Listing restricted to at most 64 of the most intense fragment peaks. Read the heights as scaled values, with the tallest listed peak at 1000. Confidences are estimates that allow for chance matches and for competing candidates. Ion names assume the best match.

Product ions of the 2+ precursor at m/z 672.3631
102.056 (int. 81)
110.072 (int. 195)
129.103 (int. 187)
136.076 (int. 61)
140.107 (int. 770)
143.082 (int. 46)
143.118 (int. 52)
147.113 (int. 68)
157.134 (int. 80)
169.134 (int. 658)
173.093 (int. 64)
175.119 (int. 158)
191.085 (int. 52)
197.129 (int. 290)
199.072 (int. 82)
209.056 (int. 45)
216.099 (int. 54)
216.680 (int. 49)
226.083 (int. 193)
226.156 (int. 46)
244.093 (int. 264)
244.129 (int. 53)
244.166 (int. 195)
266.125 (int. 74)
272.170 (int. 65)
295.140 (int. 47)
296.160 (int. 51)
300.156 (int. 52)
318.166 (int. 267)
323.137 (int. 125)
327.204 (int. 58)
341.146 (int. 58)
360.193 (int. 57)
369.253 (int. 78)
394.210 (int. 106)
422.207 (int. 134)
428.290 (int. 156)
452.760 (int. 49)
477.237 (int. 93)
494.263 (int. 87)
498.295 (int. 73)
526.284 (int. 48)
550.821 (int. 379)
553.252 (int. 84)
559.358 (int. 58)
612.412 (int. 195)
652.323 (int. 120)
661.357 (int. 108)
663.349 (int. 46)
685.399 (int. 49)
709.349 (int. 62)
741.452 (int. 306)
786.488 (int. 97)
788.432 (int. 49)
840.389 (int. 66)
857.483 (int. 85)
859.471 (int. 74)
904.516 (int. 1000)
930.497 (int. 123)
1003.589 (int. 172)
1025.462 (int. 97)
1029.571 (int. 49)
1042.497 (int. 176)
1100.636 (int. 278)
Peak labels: {"102.056": "a1", "129.103": "y1-H2O", "136.076": "Y immonium", "147.113": "y1", "169.134": "int. PV-CO", "197.129": "int. PV", "216.099": "a2", "226.083": "b2-H2O", "226.156": "y2-H2O", "244.093": "b2", "244.166": "y2", "323.137": "b3-H2O", "341.146": "b3", "360.193": "int. PVY", "369.253": "int. K(prop)K(prop)", "422.207": "b4-H2O", "428.290": "y3", "452.760": "y6 2+", "477.237": "int. YEK(prop)", "498.295": "int. EK(prop)K(prop)", "550.821": "y8 2+", "612.412": "y4", "661.357": "int. YEK(prop)K(prop)", "741.452": "y5", "857.483": "int. PVYEK(prop)K(prop)", "904.516": "y6", "1003.589": "y7", "1100.636": "y8"}
Matches:
  ENPVYEK(prop)K(prop)PK, probability 0.90
Molecular formula: C62H98N14O19
Precursor error: -1.2 ppm
Backbone bonds with an ion: 8 of 9
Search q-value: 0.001
Species: Homo sapiens
Neutral mass: 1342.712 Da
Residues the ladder does not order: E1-N2

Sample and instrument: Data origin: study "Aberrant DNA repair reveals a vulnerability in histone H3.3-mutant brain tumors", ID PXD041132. The biological source of the sample is Homo sapiens. Proteolysis was carried out with trypsin. The measurements used Q Exactive HF as the mass spectrometer and HCD for fragmentation.